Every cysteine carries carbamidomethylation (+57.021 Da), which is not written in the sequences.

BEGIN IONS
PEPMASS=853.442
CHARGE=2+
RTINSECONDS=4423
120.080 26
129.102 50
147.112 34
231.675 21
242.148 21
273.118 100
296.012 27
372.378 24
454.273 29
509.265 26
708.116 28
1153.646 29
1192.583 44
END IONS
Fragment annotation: 129.102 (y1-H2O), 147.112 (y1), 273.118 (b3), 1192.583 (y11)
Top hit: TGNLKDMIANLTGTEK
ID confidence: tentative
Precursor neutral mass: 1704.869 Da

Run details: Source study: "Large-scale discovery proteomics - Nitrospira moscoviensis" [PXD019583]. Species: Nitrospira moscoviensis. Digestion protease: trypsin. What were the spectra measured on? Q Exactive.